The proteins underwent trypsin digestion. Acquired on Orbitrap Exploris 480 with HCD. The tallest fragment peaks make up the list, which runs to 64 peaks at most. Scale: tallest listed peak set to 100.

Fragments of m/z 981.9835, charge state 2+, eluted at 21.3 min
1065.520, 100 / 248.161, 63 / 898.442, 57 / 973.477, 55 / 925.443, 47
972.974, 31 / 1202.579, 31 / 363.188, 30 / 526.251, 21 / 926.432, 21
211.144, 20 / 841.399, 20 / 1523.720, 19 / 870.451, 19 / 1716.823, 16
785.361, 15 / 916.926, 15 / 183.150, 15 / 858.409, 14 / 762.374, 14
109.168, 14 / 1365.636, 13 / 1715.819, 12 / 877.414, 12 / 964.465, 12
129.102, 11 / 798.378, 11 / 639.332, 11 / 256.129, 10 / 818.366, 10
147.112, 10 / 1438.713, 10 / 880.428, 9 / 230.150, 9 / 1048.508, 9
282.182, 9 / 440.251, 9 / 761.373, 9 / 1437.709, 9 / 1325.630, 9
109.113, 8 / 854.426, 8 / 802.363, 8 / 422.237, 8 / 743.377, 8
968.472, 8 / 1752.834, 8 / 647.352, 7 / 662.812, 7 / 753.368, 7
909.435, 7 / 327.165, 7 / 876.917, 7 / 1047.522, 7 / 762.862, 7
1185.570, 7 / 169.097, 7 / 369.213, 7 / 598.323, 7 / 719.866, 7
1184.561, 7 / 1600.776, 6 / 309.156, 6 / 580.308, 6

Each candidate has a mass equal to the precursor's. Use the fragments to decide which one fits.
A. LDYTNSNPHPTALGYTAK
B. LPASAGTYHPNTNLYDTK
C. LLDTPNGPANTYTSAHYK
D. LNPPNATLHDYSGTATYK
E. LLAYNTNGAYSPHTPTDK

Option B. Totals of matched b and y ions: 2 for A, 29 for B, 2 for C, 3 for D and 4 for E.

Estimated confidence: 99%
Fragment ions: y1-H2O (129.102), y1 (147.112), int PA (169.097), a2 (183.150), b2 (211.144), y2-H2O (230.150), y2 (248.161), int PAS (256.129), b3 (282.182), int PASA (327.165), y3 (363.188), b4 (369.213), b5-H2O (422.237), b5 (440.251), y4 (526.251), b7-H2O (580.308), b7 (598.323), y5 (639.332), b13(2+) (662.812), b8-H2O (743.377), y6 (753.368), b8 (761.373), y13(2+) (762.374), y15(2+) (841.399), y7 (854.426), b16(2+) (858.409), a9 (870.451), y16(2+) (876.917), y16(2+) iso1 (877.414), b9-H2O (880.428), b9 (898.442), y17-NH3(2+) (916.926), y17(2+) (925.443), y8 (968.472), prec-H2O(2+) (972.974), prec-NH3(2+) (973.477), y9-H2O (1047.522), y9-NH3 (1048.508), y9 (1065.520), y10-H2O (1184.561), y10-NH3 (1185.570), y10 (1202.579), y11 (1365.636), b14 (1437.709), b14 iso1 (1438.713), y13 (1523.720), b15 (1600.776), b16 (1715.819), b16 iso1 (1716.823), y16 (1752.834)